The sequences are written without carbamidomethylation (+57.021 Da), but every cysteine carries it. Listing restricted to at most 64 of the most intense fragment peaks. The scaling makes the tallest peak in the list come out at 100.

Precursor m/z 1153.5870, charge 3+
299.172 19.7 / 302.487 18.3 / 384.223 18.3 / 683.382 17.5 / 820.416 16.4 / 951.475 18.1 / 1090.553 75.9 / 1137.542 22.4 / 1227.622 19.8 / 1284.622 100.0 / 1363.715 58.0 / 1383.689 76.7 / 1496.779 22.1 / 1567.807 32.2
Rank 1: VAGALAAEHMADLIGGEGEVAIVGHSQINSTGVER
Est. probability: 0.85
Not ruled out: VAGALAAEHMADLIGGEGQVAIVGHSQINSTGVER picked at isotope +1 (0.05)
More than one peptide fits the precursor and some of the fragments.
Modified residues: none; Molecular formula: C146H240N44O51S; Calculated monoisotopic mass: 3457.7260 Da; Share of listed intensity explained: 93%; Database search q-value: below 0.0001; Measured neutral mass: 3457.739 Da; Order not fixed by the main ion series: V1-A4, L5-E8, A11-D12, G15-V20, S26-R35
Marked peaks for the leading candidate:
299.172 19.7 <b4> / 302.487 18.3 <n/a> / 384.223 18.3 <n/a> / 683.382 17.5 <b8> / 820.416 16.4 <b9> / 951.475 18.1 <b10> / 1090.553 75.9 <y10> / 1137.542 22.4 <b12> / 1227.622 19.8 <y11> / 1284.622 100.0 <y12> / 1363.715 58.0 <b14> / 1383.689 76.7 <y13> / 1496.779 22.1 <y14> / 1567.807 32.2 <y15>

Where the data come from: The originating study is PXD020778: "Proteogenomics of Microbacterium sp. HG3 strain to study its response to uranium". Sample origin: Microbacterium sp. Sample conditions: strain: HG3. Proteolysis: trypsin. Recorded on Q Exactive HF.